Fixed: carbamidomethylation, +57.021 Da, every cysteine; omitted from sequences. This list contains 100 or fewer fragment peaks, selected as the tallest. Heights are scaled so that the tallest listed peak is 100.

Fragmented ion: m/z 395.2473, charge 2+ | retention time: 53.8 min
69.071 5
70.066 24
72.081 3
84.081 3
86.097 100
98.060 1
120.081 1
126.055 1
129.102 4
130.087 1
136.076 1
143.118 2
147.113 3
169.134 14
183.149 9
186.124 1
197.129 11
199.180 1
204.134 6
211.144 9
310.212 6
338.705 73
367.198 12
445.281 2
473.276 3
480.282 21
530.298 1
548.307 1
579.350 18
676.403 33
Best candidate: IPVLYGK
Confidence: firm, 99%
Chemical formula: C39H64N8O9; Calculated mass: 788.4796 Da; Precursor error: +0.5 ppm; Intensity explained: 96%; Neutral mass: 788.480 Da; Order not fixed by the main ion series: none
Explained peaks: 70.066 (P immonium), 72.081 (V immonium), 84.081 (K-17 immonium), 86.097 (L/I immonium), 129.102 (y(1)-18), 130.087 (y(1)-17), 136.076 (Y immonium), 147.113 (y(1)), 169.134 (PV-28 internal), 183.149 (a(2)), 186.124 (y(2)-18), 197.129 (PV internal), 204.134 (y(2)), 211.144 (b(2)), 310.212 (b(3)), 338.705 (y(6)^2), 367.198 (y(3)), 473.276 (PVLY internal), 480.282 (y(4)), 530.298 (PVLYG internal), 579.350 (y(5)), 676.403 (y(6))

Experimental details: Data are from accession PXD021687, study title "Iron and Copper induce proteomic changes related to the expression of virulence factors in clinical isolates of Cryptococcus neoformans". The sample is from Cryptococcus neoformans VNI. Experimental condition: strain: clinical isolate 2807 (VNI); material: cytoplasmic protein extract of yeast cells; medium: minimal medium. Proteins were subjected to digestion with trypsin. Instrument of acquisition: Q Exactive HF.